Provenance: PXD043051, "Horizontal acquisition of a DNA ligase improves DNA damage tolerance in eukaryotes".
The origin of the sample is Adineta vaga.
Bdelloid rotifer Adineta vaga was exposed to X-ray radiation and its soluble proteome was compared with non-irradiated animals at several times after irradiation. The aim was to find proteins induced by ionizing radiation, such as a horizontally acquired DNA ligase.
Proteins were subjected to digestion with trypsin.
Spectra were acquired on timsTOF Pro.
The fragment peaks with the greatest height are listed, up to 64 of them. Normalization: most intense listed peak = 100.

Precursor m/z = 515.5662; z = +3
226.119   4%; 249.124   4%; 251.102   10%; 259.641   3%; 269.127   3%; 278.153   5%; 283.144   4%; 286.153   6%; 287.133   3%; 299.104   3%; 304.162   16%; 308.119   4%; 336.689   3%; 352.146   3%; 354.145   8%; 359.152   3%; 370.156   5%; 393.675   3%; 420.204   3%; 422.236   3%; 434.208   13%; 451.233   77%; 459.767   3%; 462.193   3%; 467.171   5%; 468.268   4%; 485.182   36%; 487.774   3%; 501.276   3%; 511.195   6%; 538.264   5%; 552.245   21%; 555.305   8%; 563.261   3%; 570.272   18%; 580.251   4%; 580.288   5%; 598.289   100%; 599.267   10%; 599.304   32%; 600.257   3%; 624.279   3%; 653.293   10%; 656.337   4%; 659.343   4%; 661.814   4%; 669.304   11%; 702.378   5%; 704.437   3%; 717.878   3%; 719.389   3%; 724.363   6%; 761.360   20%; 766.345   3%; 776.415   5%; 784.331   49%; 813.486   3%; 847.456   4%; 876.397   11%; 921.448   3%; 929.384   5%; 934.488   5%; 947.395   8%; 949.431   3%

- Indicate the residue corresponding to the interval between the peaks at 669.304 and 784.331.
  The spacing of 115.027 matches aspartate (D), whose residue mass is 115.027.

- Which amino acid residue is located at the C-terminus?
  It is arginine (R).

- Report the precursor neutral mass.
  1543.677 Da, obtained as 3 × (m/z − 1.00728).

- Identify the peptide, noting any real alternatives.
  MTHDIADYFFER
Certainty: firm
Other candidates: n/a

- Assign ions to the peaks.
  451.233 -> y3 | 784.331 -> b7 | 485.182 -> b4 | 761.360 -> y5 | 304.162 -> y2 | 434.208 -> y3-NH3 | 876.397 -> y6 | 669.304 -> b6 | 947.395 -> b8 | 354.145 -> int(THD) | 286.153 -> y2-H2O | 467.171 -> b4-H2O | 370.156 -> b3 | 580.288 -> y4-H2O | 929.384 -> b8-H2O | 580.251 -> b5-H2O | 226.119 -> y3(2+) | 287.133 -> y2-NH3 | 352.146 -> b3-H2O

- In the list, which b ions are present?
  b3, b4, b6, b7 and b8.

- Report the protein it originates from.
  Uncharacterized protein (EDS130_LOCUS30129, A0A815D258, Adineta ricciae), residues 172 to 183 (other genes whose proteins hold it: 7).